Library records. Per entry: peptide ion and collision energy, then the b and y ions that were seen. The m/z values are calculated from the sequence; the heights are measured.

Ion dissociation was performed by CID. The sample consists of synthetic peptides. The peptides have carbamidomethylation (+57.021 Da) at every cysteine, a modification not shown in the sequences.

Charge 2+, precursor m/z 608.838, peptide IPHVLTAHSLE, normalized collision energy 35
261.145,2 "y(2)"
278.640,1 "y(5)++"
348.203,3 "b(3)"
435.240,2 "y(8)++"
447.271,4 "b(4)"
478.769,11 "b(9)++"
485.235,4 "y(4)"
503.769,100 "y(9)++"
535.311,16 "b(10)++"
552.296,14 "y(10)++"
556.273,5 "y(5)"
560.355,4 "b(5)"
657.320,4 "y(6)"
732.440,1 "b(7)"
770.404,11 "y(7)"
869.473,8 "y(8)"
956.531,2 "b(9)"
1006.532,3 "y(9)"
1069.615,1 "b(10)"

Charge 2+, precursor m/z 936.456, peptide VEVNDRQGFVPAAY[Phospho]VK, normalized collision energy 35
489.211,7 "y(3)"
557.257,2 "b(5)"
560.248,9 "y(4)"
572.791,1 "b(10)++"
631.285,5 "y(5)"
656.836,1 "b(12)++"
658.332,16 "y(11)++"
692.354,2 "b(13)++"
713.358,5 "b(6)"
715.845,3 "y(12)++"
728.338,87 "y(6)"
772.867,5 "y(13)++"
813.869,4 "b(14)++"
822.401,22 "y(14)++"
827.406,13 "y(7)"
841.416,5 "b(7)"
863.403,3 "b(15)++"
886.922,2 "y(15)++"
898.438,5 "b(8)"
974.475,3 "y(8)"
1031.496,6 "y(9)"
1045.506,15 "b(9)"
1144.575,100 "b(10)"
1241.627,2 "b(11)"
1312.664,8 "b(12)"
1315.656,6 "y(11)"
1383.702,8 "b(13)"
1626.731,5 "b(14)"
1725.800,2 "b(15)"

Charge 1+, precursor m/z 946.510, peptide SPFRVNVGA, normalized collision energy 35
332.160,5 "b(3)"
459.256,2 "y(5)"
488.262,95 "b(4)"
587.330,30 "b(5)"
615.357,75 "y(6)"
701.373,65 "b(6)"
762.426,70 "y(7)"
800.441,34 "b(7)"
857.463,100 "b(8)"
859.478,23 "y(8)"

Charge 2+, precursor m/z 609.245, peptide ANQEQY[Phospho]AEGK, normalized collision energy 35
186.087,10 "b(2)"
204.134,47 "y(2)"
314.146,19 "b(3)"
324.125,10 "y(5)++"
333.177,25 "y(3)"
404.214,55 "y(4)"
443.188,58 "b(4)"
452.676,3 "y(7)++"
516.705,100 "y(8)++"
571.247,69 "b(5)"
573.727,62 "y(9)++"
647.244,89 "y(5)"
775.302,56 "y(6)"
814.277,13 "b(6)"
885.314,19 "b(7)"
904.345,40 "y(7)"
1014.356,47 "b(8)"
1032.403,12 "y(8)"
1071.378,11 "b(9)"

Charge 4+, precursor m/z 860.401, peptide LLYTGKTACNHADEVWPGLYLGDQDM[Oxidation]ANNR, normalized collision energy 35
289.162,5 "y(2)"
389.229,2 "b(7)++"
390.239,3 "b(3)"
403.205,10 "y(3)"
432.685,4 "y(7)++"
444.224,2 "b(12)+++"
474.242,13 "y(4)"
482.566,1 "b(13)+++"
490.199,5 "y(8)++"
491.286,3 "b(4)"
504.763,2 "b(9)++"
518.709,10 "y(9)++"
525.580,2 "b(14)+++"
558.603,2 "b(15)+++"
561.784,2 "b(10)++"
575.251,13 "y(10)++"
620.630,4 "b(16)+++"
621.277,13 "y(5)"
630.314,3 "b(11)++"
656.783,11 "y(11)++"
665.832,1 "b(12)++"
671.988,7 "b(18)+++"
676.403,3 "b(6)"
709.682,32 "b(19)+++"
713.325,5 "y(12)++"
723.346,6 "b(13)++"
736.304,26 "y(6)"
741.836,1 "y(13)++"
764.037,56 "b(20)+++"
773.015,6 "y(20)+++"
777.451,3 "b(7)"
787.867,9 "b(14)++"
790.362,17 "y(14)++"
801.732,24 "b(21)+++"
820.739,22 "b(22)+++"
837.401,34 "b(15)++"
848.488,12 "b(8)"
883.402,3 "y(15)++"
888.052,1 "y(23)+++"
901.767,5 "b(24)+++"
921.734,5 "y(24)+++"
930.441,100 "b(16)++"
932.936,2 "y(16)++"
940.110,8 "b(25)+++"
964.433,9 "y(25)+++"
979.390,18 "y(8)"
983.440,6 "y(26)+++"
989.121,25 "b(26)+++"
1007.478,37 "b(18)++"
1008.518,24 "b(9)"
1012.800,9 "b(27)+++"
1017.122,4 "y(27)+++"
1036.411,58 "y(9)"
1050.815,15 "b(28)+++"
1054.971,4 "y(18)++"
1064.020,96 "b(19)++"
1071.477,2 "y(28)+++"
1088.829,6 "b(29)+++"
1090.489,3 "y(19)++"
1109.172,3 "y(29)+++"
1122.561,4 "b(10)"
1145.552,81 "b(20)++"
1149.495,15 "y(10)"
1159.019,3 "y(20)++"
1202.094,34 "b(21)++"
1216.040,2 "y(21)++"
1230.604,8 "b(22)++"
1259.620,1 "b(11)"
1288.118,6 "b(23)++"
1312.559,4 "y(11)"
1409.661,2 "b(25)++"